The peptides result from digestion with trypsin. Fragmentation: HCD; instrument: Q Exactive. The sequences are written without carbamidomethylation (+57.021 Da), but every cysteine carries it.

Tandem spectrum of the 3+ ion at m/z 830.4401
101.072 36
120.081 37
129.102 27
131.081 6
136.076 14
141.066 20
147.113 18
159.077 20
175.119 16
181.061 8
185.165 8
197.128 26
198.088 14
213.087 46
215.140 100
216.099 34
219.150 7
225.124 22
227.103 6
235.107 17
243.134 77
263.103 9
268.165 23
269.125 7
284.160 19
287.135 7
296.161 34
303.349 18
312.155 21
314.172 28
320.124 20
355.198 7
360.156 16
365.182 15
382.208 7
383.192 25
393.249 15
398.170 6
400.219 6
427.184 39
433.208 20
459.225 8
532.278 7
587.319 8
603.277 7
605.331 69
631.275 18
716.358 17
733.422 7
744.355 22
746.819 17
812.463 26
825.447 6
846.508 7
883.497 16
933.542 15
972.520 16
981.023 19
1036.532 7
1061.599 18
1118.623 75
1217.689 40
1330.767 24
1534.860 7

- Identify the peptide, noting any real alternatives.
    ELASQPDVDGFLVGGASLKPDFVK, confident, 99%

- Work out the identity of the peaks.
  {"101.072": "immonium Q", "120.081": "immonium F", "129.102": "y1-H2O", "131.081": "internal AS-CO", "141.066": "internal AS-H2O", "147.113": "y1", "159.077": "internal AS", "197.128": "y3++", "198.088": "internal SQ-H2O", "213.087": "internal PD", "215.140": "a2", "216.099": "internal SQ", "225.124": "b2-H2O", "235.107": "internal DF-CO", "243.134": "b2", "263.103": "internal DF", "269.125": "internal ASQ-H2O", "287.135": "internal ASQ", "296.161": "b3-H2O", "312.155": "internal PDV", "314.172": "b3", "320.124": "internal DGF", "360.156": "internal PDF", "383.192": "b4-H2O", "393.249": "y3", "400.219": "internal LASQ", "427.184": "internal PDVD", "433.208": "internal DGFL", "459.225": "internal PDFV", "587.319": "y5-H2O", "605.331": "y5", "631.275": "internal PDVDGF", "733.422": "y6", "825.447": "y16++", "846.508": "y7", "933.542": "y8", "981.023": "y19++", "1036.532": "y20-NH3++", "1061.599": "y10", "1118.623": "y11", "1217.689": "y12", "1330.767": "y13", "1534.860": "y15"}

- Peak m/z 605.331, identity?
  m/z 605.331 is y5: the last 5 residues (PDFVK), charge 1+.

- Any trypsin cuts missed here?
  No, none.

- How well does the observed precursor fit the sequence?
  Expected m/z 830.4356; deviation +5.4 ppm.

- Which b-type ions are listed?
  b2 and b3.